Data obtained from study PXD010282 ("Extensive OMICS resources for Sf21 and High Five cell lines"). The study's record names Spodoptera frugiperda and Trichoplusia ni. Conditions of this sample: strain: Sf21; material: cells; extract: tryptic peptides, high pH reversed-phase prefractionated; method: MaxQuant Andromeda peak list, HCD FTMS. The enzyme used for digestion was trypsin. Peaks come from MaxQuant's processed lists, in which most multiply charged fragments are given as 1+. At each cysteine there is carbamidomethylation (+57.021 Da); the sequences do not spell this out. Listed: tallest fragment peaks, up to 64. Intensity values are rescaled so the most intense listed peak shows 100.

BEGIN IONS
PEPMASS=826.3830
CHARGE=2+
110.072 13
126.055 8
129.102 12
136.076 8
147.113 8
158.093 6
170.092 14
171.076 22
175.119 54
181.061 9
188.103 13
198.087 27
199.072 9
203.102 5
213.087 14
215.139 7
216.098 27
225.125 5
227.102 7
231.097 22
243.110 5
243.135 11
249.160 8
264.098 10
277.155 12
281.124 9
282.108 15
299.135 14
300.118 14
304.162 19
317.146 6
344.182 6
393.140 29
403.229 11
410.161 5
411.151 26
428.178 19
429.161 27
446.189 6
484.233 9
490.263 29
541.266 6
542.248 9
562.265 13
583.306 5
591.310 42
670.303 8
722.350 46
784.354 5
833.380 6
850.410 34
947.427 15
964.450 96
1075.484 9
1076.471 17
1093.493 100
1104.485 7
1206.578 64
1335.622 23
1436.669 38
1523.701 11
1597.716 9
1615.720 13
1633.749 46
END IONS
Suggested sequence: QSTELENQMTSVER - 99%
PTMs: none; Formula: C65H110N20O28S; Theoretical neutral mass: 1650.7519 Da; Bonds covered: 13 of 13; Measured neutral mass: 1650.751 Da; Stretches of unproven order: none
Peak labels: 158.09 y1-NH3, 175.12 y1, 188.10 a2, 198.09 b2-H2O, 199.07 b2-NH3, 203.10 internal TE-CO, 213.09 internal TE-H2O, 215.14 internal EL-CO, 216.10 b2, 225.13 internal EL-H2O, 231.10 internal TE, 243.11 internal NQ, 243.14 internal EL, 299.14 b3-H2O, 300.12 b3-NH3, 304.16 y2, 317.15 b3, 344.18 internal TEL, 403.23 y3, 428.18 b4-H2O, 429.16 b4-NH3, 446.19 b4, 490.26 y4, 541.27 b5-H2O, 542.25 b5-NH3, 591.31 y5, 670.30 b6-H2O, 722.35 y6, 784.35 b7-H2O, 833.38 y7-NH3, 850.41 y7, 947.43 y8-NH3, 964.45 y8, 1075.48 y9-H2O, 1076.47 y9-NH3, 1093.49 y9, 1206.58 y10, 1335.62 y11, 1436.67 y12, 1523.70 y13